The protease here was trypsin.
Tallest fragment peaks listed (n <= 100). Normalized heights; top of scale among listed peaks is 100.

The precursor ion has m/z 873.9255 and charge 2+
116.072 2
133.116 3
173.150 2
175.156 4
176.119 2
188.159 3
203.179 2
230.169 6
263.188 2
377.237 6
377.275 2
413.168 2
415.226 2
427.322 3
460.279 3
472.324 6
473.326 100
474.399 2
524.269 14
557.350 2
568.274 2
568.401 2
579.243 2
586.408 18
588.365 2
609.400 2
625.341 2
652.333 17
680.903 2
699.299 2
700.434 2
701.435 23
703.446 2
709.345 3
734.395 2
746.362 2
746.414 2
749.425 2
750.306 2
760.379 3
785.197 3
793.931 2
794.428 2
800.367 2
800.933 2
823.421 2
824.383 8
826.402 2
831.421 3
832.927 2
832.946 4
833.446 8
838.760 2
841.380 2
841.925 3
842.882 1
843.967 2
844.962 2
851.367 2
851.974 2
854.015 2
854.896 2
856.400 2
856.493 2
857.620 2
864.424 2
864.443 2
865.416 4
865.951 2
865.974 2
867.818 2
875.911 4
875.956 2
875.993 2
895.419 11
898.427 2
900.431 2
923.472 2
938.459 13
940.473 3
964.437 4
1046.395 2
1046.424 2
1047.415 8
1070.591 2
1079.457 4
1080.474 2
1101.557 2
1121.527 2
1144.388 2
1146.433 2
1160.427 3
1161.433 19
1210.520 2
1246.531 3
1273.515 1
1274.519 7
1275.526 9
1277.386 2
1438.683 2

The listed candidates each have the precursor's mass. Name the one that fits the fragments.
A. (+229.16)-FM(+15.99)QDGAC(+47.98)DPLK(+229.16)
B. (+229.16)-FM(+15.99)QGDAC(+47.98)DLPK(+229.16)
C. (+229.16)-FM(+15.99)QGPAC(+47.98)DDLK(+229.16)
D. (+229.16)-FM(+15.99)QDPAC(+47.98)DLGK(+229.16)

B, which is (+229.16)-FM(+15.99)QGDAC(+47.98)DLPK(+229.16).

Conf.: highly likely
Peaks accounted for:
473.326: y2
701.435: y4
1161.433: b8
586.408: y3
652.333: b3
524.269: b2
895.419: b6
1275.526: b9 13C
824.383: b5
1274.519: b9
230.169: tag ion
377.237: b1
865.416: p-NH3(2+)
841.925: p-CH4SO(2+)
760.379: b5-CH4SO
709.345: b4
831.421: b6-CH4SO
923.472: y6
1046.424: b7
1144.388: b8-NH3
568.401: y3-H2O
1210.520: b9-CH4SO